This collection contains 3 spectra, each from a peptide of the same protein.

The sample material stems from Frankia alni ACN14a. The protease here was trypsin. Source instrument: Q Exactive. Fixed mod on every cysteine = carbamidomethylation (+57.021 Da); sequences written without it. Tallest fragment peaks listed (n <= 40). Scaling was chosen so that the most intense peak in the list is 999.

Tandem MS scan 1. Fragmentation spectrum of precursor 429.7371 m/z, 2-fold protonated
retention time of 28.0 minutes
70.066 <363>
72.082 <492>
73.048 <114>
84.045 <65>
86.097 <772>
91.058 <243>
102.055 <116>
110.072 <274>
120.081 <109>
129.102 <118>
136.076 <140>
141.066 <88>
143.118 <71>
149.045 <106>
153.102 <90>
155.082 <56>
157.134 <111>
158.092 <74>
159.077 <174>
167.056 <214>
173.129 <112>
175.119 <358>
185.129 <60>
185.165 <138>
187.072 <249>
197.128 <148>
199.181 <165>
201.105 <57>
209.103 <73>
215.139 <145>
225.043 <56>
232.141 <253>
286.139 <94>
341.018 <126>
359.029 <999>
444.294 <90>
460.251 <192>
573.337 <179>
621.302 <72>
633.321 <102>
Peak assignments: 175.12 y1 +R | 232.14 y2 +G | 460.25 y4 +LD | 573.34 y5 +I | 187.07 b2 +GE | 286.14 b3 +V | 158.09 y1-NH3 | 159.08 a2 | 72.08 imm. V | 84.05 imm. E-H2O | 86.10 imm. L/I | 102.06 imm. E
Possible sequences:
1) GEVILDGR - very high

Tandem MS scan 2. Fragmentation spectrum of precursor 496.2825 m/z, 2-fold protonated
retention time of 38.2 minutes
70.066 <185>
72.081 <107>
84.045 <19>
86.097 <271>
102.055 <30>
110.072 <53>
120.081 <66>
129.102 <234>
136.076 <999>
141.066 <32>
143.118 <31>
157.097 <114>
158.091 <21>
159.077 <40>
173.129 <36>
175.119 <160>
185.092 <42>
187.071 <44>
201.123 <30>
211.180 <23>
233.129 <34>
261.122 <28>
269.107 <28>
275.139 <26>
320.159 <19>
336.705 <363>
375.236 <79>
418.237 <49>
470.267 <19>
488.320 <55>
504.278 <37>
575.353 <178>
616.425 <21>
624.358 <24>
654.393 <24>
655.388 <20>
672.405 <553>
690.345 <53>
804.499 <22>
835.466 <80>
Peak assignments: 175.12 y1 +R | 375.24 y3 +TV | 488.32 y4 +L | 575.35 y5 +S | 672.41 y6 +P | 336.71 y6 2+ | 835.47 y7 +Y | 418.24 y7 2+ | 157.10 b2 +GV | 320.16 b3 +Y | 158.09 y1-NH3 | 654.39 y6-H2O | 129.10 a2 | 173.13 internal-SL-CO | 185.09 internal-PS | 201.12 internal-SL | 233.13 internal-YP-CO | 261.12 internal-YP | 70.07 imm. P | 72.08 imm. V | 86.10 imm. L/I | 136.08 imm. Y
Possible sequences:
1) GVYPSLTVR - very high

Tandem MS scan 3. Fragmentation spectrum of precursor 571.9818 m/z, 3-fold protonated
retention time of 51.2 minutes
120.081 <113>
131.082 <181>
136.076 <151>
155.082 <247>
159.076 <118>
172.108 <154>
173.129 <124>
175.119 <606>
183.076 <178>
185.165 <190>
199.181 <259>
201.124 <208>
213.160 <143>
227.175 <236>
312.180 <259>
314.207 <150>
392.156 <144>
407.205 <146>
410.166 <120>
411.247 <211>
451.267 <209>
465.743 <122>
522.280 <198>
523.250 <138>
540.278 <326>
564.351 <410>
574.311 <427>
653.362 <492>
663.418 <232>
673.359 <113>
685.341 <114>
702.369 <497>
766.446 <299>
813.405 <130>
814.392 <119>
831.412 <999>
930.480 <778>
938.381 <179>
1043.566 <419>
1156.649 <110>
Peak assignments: 175.12 y1 +R | 312.18 y2 +H | 411.25 y3 +V | 574.31 y4 +Y | 702.37 y5 +Q | 831.41 y6 +E | 930.48 y7 +V | 465.74 y7 2+ | 1043.57 y8 +L | 1156.65 y9 +L | 685.34 y5-NH3 | 813.41 y6-H2O | 814.39 y6-NH3 | 407.21 y6-H2O 2+ | 183.08 b2-NH3 | 540.28 b6-H2O | 653.36 b7-H2O | 766.45 b8-H2O | 172.11 a2 | 131.08 internal-GT-CO | 159.08 internal-GT | 173.13 internal-SL-CO | 185.17 internal-LV-CO | 199.18 internal-LL-CO | 201.12 internal-SL | 213.16 internal-LV | 227.18 internal-LL | 314.21 internal-SLL | 136.08 imm. Y
Possible sequences:
1) QAGTSLLLVEQYVHR - very high
Further peaks fit a co-eluting peptide: TDPHATADELVLLYR (3+), giving 451.27 y3 | 564.35 y4 | 663.42 y5 | 938.38 b9

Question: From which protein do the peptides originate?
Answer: High-affinity branched-chain amino acid transport protein (ABC superfamily, atp_bind) (livF, Q0RKF4).

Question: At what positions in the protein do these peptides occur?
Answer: GEVILDGR (76-83), GVYPSLTVR (106-114), QAGTSLLLVEQYVHR (198-212).

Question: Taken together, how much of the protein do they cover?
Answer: covered=32; length=254 residues; coverage=13%